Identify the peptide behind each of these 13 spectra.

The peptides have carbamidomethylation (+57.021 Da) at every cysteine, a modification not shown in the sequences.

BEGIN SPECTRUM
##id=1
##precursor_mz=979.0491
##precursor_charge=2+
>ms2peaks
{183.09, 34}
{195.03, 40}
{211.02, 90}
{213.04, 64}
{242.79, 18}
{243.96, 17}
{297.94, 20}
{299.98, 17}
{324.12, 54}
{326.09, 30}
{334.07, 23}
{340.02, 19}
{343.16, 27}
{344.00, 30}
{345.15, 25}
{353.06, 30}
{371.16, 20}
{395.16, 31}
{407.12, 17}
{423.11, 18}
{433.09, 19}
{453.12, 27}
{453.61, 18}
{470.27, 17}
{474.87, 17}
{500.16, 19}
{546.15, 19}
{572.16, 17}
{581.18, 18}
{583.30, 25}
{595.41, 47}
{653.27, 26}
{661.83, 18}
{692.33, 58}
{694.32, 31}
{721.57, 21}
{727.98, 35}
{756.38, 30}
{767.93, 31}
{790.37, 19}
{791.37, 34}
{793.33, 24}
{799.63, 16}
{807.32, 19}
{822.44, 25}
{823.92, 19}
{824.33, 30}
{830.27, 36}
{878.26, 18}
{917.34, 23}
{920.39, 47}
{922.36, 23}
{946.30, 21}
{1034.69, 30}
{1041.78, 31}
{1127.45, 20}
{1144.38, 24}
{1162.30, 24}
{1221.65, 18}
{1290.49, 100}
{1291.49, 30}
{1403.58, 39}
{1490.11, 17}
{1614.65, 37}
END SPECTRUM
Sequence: ETIPIIEQLEVFADLVK
Assignment confidence: 90%
Matched peaks: {"213.04": "b2-H2O", "326.09": "b3-H2O", "344.00": "b3", "423.11": "b4-H2O", "581.18": "y10 2+", "692.33": "y6", "791.37": "y7", "807.32": "y14 2+", "920.39": "y8", "1290.49": "y11", "1291.49": "y11 13C", "1403.58": "y12"}

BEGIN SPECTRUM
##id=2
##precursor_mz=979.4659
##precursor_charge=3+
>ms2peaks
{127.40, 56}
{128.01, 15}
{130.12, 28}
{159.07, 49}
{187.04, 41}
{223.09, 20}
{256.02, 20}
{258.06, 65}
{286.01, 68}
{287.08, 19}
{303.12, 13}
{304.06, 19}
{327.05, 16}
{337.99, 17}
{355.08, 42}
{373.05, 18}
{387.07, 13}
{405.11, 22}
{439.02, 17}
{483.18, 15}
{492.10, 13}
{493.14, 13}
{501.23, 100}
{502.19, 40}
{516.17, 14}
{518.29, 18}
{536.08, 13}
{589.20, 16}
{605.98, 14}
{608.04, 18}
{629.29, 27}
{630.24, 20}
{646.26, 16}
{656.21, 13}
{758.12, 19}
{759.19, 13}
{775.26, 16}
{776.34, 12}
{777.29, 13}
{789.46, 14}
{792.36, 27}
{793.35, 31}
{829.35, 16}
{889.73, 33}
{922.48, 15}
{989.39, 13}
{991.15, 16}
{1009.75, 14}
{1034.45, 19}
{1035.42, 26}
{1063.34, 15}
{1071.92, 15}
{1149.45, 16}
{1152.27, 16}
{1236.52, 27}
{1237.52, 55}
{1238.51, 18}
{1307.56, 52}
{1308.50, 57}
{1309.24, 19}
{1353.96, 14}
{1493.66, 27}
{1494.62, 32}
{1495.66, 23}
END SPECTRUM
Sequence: VWSYSTSDTSTDLWASDLEYKPTGVK
Assignment confidence: 99%
Matched peaks: {"159.07": "imm. W", "187.04": "b3 2+", "258.06": "a2", "286.01": "b2", "303.12": "y3", "355.08": "b3-H2O", "373.05": "b3", "483.18": "y5-H2O", "501.23": "y5", "502.19": "y5 13C", "536.08": "b4", "629.29": "y6", "775.26": "y7-NH3", "792.36": "y7", "793.35": "b7-H2O", "1034.45": "y9", "1063.34": "y19 2+", "1149.45": "y10", "1236.52": "y11", "1307.56": "y12", "1308.50": "b23-H2O 2+", "1493.66": "y13", "1494.62": "y13 13C"}

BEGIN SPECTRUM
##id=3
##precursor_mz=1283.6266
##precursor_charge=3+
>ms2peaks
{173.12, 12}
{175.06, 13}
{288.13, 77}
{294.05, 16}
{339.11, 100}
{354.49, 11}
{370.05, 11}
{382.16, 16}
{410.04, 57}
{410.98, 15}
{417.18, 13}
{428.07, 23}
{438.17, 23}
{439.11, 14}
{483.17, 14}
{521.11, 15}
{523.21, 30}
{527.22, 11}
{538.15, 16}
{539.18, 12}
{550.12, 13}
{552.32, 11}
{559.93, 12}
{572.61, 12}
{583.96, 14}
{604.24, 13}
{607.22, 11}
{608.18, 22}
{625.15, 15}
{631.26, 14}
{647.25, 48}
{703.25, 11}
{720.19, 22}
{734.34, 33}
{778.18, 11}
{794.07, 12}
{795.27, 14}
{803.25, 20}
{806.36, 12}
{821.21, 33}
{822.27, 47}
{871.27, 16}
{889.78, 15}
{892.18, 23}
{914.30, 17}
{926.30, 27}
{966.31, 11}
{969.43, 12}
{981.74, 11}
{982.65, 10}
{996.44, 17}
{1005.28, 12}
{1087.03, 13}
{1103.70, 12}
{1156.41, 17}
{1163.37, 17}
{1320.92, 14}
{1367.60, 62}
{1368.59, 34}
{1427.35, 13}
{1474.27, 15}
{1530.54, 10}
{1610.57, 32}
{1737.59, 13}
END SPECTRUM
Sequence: [-17.0265]-QLNAQSLGDIPLVQLYGNTTEGADPNSTFSSPFDIR
Assignment confidence: 90%
Matched peaks: {"175.06": "y1", "288.13": "y2", "339.11": "b3", "382.16": "a4", "410.04": "b4", "410.98": "b4 13C", "521.11": "b5-NH3", "538.15": "b5", "550.12": "y4", "607.22": "b6-H2O", "608.18": "b6-NH3", "625.15": "b6", "647.25": "y5", "720.19": "b7-H2O", "734.34": "y6", "795.27": "b8", "803.25": "y7-H2O", "821.21": "y7", "1005.28": "b19 2+ or b10-H2O", "1156.41": "y10", "1367.60": "y12", "1368.59": "y12 13C", "1610.57": "y15"}

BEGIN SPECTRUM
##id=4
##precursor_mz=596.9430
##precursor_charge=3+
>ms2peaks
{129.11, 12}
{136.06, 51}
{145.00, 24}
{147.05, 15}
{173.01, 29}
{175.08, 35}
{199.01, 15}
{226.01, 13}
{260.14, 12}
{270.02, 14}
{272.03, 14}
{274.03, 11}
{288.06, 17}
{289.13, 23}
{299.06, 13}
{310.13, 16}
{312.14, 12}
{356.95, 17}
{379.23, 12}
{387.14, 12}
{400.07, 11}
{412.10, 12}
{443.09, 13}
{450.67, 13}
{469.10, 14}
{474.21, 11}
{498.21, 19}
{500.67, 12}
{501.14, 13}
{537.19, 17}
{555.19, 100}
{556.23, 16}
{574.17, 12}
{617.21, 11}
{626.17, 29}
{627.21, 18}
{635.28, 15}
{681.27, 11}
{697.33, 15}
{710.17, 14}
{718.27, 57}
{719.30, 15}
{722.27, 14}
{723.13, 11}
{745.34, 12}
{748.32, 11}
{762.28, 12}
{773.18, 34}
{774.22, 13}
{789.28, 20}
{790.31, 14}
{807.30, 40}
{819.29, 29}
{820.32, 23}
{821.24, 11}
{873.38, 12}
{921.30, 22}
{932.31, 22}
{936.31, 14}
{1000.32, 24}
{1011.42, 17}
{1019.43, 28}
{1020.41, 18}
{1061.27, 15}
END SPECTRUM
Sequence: [-17.0265]-QYVDHM[+15.9949]LNAYGSVHR
Assignment confidence: 99%
Matched peaks: {"136.06": "imm. Y", "175.08": "y1", "312.14": "y2", "498.21": "y4", "501.14": "b8 2+", "537.19": "y5-H2O", "555.19": "y5", "556.23": "y5 13C", "626.17": "b5", "718.27": "y6", "719.30": "y6 13C", "773.18": "b6", "774.22": "b6 13C", "789.28": "y7", "1000.32": "b8"}

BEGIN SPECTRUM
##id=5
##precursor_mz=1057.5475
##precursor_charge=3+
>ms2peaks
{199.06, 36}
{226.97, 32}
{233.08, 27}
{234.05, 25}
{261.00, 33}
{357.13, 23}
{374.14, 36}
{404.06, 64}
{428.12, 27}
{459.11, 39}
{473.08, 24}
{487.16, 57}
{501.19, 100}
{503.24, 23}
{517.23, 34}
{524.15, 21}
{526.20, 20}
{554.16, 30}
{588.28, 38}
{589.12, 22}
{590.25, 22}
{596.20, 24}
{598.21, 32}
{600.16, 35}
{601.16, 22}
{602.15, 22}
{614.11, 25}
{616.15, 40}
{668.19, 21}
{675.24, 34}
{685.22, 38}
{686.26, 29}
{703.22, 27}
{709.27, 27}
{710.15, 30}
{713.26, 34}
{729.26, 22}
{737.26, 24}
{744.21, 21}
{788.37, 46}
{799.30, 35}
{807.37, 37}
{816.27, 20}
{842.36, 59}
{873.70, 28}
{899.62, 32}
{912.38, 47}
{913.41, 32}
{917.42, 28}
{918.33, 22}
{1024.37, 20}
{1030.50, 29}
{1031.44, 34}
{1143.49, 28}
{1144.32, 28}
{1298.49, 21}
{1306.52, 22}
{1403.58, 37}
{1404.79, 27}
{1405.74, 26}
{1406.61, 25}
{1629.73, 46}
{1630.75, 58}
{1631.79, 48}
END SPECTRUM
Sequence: MSNAIGEQLDAANIIPEPYLLEISSPGISK
Assignment confidence: 90%
Matched peaks: {"234.05": "y2", "404.06": "b4 or y4", "459.11": "y9 2+", "501.19": "y5", "517.23": "b5", "588.28": "y6", "675.24": "y7", "685.22": "b7-H2O", "703.22": "b7", "788.37": "y8", "917.42": "y9", "1030.50": "y10", "1143.49": "y11", "1298.49": "b13-NH3", "1306.52": "y12", "1403.58": "y13", "1629.73": "y15", "1630.75": "y15 13C"}

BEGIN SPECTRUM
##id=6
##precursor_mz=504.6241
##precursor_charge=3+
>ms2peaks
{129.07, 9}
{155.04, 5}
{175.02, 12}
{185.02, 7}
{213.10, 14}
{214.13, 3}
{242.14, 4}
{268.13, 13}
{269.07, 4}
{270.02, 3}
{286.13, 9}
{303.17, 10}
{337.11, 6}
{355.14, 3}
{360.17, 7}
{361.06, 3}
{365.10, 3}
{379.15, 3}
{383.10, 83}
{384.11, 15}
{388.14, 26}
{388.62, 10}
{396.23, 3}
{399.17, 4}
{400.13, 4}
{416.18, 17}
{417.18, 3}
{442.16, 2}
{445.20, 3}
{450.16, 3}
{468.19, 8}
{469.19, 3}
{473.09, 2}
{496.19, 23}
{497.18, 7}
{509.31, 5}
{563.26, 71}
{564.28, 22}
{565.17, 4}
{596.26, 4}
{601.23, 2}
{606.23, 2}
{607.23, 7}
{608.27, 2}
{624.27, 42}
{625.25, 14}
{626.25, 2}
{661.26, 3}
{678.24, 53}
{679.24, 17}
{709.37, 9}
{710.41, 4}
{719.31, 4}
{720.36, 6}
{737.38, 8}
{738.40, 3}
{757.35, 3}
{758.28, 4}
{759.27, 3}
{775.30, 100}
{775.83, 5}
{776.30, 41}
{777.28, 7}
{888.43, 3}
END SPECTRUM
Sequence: KLPGLDIPDFLQR
Assignment confidence: 99%
Matched peaks: {"175.02": "y1", "242.14": "b2", "286.13": "y2-NH3", "303.17": "y2", "388.14": "y6 2+", "396.23": "b4", "399.17": "y3-NH3", "416.18": "y3", "417.18": "y3 13C", "509.31": "b5", "563.26": "y4", "564.28": "y4 13C", "606.23": "b6-H2O", "624.27": "b6", "625.25": "b6 13C", "661.26": "y5-NH3", "678.24": "y5", "679.24": "y5 13C", "709.37": "a7", "720.36": "b7-NH3", "737.38": "b7", "738.40": "b7 13C", "757.35": "y6-H2O", "775.30": "y6", "888.43": "y7"}

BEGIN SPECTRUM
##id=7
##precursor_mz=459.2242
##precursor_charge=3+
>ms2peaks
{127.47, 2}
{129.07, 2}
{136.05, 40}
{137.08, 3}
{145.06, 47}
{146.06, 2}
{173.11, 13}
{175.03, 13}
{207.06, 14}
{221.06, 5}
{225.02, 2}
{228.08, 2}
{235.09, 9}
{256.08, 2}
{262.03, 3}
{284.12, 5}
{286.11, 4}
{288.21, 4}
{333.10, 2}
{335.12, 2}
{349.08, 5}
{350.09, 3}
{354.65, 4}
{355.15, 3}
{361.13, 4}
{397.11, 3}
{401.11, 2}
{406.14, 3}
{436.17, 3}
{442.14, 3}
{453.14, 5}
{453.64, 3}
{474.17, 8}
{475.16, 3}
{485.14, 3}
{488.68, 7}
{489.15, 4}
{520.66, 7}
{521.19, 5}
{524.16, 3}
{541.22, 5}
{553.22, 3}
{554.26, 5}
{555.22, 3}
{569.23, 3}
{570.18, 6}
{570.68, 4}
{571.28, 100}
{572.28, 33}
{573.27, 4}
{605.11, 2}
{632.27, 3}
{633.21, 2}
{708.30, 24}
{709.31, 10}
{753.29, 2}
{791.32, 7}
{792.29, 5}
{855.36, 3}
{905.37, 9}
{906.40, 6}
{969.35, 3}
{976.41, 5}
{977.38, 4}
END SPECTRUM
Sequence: TAYANM[+15.9949]HPWLR
Assignment confidence: 99%
Matched peaks: {"136.05": "imm. Y", "145.06": "a2", "173.11": "b2", "175.03": "y1", "288.21": "y2", "354.65": "y5 2+", "474.17": "y3", "475.16": "y3 13C", "485.14": "y7 2+", "520.66": "y8 2+", "521.19": "b5", "553.22": "y4-H2O", "554.26": "y4-NH3", "571.28": "y4", "572.28": "y4 13C", "708.30": "y5", "709.31": "y5 13C", "855.36": "y6", "969.35": "y7"}

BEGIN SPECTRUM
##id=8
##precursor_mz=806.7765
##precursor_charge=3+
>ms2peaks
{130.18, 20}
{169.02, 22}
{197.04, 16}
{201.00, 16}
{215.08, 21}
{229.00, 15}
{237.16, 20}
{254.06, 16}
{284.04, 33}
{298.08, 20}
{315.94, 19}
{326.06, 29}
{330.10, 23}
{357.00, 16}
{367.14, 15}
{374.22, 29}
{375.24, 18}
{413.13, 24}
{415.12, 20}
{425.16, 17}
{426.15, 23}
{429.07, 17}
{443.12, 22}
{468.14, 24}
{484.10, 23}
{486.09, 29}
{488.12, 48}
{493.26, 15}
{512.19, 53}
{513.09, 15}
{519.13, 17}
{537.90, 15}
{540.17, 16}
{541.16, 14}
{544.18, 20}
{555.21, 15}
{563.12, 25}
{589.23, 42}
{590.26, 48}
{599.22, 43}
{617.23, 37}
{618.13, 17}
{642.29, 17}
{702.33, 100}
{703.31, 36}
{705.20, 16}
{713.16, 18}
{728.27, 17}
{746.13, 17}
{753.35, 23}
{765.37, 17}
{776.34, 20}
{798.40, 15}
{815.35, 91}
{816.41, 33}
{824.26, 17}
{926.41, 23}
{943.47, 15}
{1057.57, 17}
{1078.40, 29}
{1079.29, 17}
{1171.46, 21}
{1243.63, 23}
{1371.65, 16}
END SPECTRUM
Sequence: TTSTLLFSPVEADLQLLTNNLK
Assignment confidence: 90%
Matched peaks: {"374.22": "y3", "486.09": "b5-H2O", "488.12": "y4", "589.23": "y5", "599.22": "b6-H2O", "617.23": "b6", "618.13": "b6 13C", "702.33": "y6", "703.31": "y6 13C", "798.40": "y7-NH3", "815.35": "y7", "816.41": "y7 13C", "926.41": "y8-NH3", "943.47": "y8", "1171.46": "y10", "1371.65": "y12"}

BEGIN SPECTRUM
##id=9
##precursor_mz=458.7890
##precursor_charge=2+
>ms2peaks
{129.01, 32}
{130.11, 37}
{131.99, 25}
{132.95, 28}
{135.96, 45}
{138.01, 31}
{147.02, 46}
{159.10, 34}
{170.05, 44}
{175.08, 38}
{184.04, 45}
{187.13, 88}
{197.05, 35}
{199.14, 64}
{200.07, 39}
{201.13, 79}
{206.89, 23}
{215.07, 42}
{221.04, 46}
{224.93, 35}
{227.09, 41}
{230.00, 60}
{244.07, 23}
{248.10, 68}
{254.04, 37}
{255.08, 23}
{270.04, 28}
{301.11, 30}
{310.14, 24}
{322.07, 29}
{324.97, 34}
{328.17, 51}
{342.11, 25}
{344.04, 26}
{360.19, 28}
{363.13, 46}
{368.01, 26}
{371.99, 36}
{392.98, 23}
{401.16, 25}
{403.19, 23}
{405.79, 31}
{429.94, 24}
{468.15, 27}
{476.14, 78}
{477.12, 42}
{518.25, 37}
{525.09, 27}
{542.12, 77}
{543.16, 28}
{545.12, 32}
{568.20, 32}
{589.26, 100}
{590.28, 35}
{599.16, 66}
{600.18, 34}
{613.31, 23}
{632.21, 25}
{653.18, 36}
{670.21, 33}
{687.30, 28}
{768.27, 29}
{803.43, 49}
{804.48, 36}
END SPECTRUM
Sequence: ITIILDTK
Assignment confidence: 99%
Matched peaks: {"129.01": "y1-H2O", "147.02": "y1", "187.13": "a2", "197.05": "b2-H2O", "215.07": "b2", "248.10": "y2", "310.14": "b3-H2O", "328.17": "b3", "363.13": "y3", "476.14": "y4", "589.26": "y5", "590.28": "y5 13C", "803.43": "y7"}

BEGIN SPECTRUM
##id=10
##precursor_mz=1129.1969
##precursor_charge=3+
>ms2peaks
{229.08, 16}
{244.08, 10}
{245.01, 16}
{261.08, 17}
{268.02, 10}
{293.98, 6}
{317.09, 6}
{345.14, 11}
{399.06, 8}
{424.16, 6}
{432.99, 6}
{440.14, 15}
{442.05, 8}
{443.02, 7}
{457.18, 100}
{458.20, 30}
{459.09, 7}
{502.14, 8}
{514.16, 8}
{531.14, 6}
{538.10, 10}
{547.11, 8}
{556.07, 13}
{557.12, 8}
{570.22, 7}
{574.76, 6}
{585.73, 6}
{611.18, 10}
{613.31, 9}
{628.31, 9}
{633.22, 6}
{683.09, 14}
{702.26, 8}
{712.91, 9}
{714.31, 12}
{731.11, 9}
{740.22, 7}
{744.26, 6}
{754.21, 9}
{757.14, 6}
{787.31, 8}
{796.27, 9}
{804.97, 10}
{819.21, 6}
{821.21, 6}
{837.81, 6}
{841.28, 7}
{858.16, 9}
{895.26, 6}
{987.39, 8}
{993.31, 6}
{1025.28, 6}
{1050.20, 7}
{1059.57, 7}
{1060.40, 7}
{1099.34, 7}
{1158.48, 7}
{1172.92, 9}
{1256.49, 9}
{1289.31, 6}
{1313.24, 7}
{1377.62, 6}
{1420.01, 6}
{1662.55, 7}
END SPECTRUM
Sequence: LDSTNEDDSPM[+15.9949]VTEEDIAHIVASWTGVPVNK
Assignment confidence: 90%
Matched peaks: {"229.08": "b2", "244.08": "y2-NH3", "261.08": "y2", "399.06": "b4-H2O", "440.14": "y4-NH3", "457.18": "y4", "458.20": "y4 13C", "514.16": "b5-NH3", "531.14": "b5", "611.18": "b11 2+", "613.31": "y6", "714.31": "y7", "757.14": "b7-H2O", "796.27": "y15 2+", "987.39": "y9", "1662.55": "b15-NH3"}

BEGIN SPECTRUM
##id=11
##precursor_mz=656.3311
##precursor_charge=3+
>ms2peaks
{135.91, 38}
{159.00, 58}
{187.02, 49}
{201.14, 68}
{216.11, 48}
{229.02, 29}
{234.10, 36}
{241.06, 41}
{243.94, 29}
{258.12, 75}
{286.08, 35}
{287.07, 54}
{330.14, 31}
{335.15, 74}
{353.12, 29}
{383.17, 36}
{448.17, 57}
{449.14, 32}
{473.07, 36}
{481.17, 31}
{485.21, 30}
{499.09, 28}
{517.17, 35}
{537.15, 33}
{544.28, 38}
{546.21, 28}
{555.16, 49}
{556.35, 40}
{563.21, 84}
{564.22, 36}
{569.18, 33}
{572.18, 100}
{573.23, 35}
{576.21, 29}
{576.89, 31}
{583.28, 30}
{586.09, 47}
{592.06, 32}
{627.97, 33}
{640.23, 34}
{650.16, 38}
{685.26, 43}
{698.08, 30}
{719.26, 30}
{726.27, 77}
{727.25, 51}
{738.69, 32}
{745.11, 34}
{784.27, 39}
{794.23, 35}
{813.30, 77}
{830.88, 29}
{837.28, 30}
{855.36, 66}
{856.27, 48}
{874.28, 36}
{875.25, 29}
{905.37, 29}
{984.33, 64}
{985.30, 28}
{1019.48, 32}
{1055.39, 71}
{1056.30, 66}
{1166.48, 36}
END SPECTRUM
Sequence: WVTNALVQAEEYDITSK
Assignment confidence: 99%
Matched peaks: {"135.91": "imm. Y", "159.00": "imm. W", "234.10": "y2", "258.12": "a2", "286.08": "b2", "335.15": "y3", "448.17": "y4", "546.21": "y5-NH3", "563.21": "y5", "564.22": "y5 13C", "572.18": "b5", "573.23": "b5 13C", "583.28": "y10-H2O 2+", "592.06": "y10 2+", "685.26": "b6", "698.08": "y12 2+", "726.27": "y6", "784.27": "b7", "837.28": "y7-H2O", "855.36": "y7", "984.33": "y8", "985.30": "y8 13C", "1055.39": "y9"}

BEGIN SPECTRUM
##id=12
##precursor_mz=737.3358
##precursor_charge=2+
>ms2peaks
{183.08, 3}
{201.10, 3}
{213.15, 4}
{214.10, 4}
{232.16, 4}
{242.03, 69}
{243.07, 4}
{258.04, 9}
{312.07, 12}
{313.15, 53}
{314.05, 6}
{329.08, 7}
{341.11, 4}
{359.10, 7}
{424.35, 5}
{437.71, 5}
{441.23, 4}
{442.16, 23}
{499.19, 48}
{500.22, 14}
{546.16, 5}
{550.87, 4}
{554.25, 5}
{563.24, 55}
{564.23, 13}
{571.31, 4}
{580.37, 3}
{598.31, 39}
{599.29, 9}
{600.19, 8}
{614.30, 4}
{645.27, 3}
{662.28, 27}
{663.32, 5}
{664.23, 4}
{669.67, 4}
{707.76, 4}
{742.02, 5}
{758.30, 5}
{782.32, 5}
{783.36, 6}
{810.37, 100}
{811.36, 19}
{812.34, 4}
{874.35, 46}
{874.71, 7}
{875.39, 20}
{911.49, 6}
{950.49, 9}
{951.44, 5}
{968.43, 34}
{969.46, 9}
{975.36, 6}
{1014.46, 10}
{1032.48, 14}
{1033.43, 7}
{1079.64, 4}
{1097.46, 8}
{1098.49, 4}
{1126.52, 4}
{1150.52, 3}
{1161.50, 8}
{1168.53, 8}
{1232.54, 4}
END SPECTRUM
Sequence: [+42.0106]-AQAEGTPDVPSM[+15.9949]GR
Assignment confidence: 99%
Matched peaks: {"232.16": "y2", "242.03": "b2", "313.15": "b3", "437.71": "y8 2+", "442.16": "b4", "499.19": "b5", "500.22": "b5 13C", "546.16": "y5-NH3", "563.24": "y5", "564.23": "y5 13C", "600.19": "b6", "645.27": "y6-NH3", "662.28": "y6", "663.32": "y6 13C", "812.34": "b8", "874.35": "y8", "911.49": "b9", "975.36": "y9", "1014.46": "y10-H2O", "1032.48": "y10", "1033.43": "y10 13C", "1161.50": "y11", "1232.54": "y12"}

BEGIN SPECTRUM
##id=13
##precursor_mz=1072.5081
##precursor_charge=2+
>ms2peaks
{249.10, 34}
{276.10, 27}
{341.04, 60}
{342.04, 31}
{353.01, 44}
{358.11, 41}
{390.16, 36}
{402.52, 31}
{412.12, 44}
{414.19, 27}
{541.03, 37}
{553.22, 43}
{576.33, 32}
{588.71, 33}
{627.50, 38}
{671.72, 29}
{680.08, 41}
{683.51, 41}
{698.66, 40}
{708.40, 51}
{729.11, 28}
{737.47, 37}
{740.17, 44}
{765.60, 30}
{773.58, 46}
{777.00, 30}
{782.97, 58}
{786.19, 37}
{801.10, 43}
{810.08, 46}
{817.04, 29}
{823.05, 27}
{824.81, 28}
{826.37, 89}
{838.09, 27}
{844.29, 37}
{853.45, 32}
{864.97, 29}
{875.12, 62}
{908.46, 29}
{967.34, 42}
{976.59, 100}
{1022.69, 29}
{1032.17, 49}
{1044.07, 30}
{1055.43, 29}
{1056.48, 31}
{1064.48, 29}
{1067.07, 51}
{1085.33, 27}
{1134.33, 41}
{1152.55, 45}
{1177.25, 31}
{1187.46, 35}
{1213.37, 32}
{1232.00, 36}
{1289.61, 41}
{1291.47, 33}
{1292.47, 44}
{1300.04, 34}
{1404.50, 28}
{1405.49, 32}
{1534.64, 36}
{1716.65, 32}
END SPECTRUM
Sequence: APQDQAEISQHICIYNEK
Assignment confidence: 90%
Matched peaks: {"276.10": "y2", "390.16": "y3", "412.12": "b4", "553.22": "y4", "740.17": "b7", "826.37": "y6", "853.45": "b8", "1064.48": "precursor-NH3 2+", "1291.47": "y10", "1404.50": "y11"}

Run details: Species of origin: Trichodesmium erythraeum IMS101. Proteins were subjected to digestion with trypsin. Mass spectrometer used: Orbitrap Fusion. Fragment masses are of low resolution, good to about 0.5 m/z.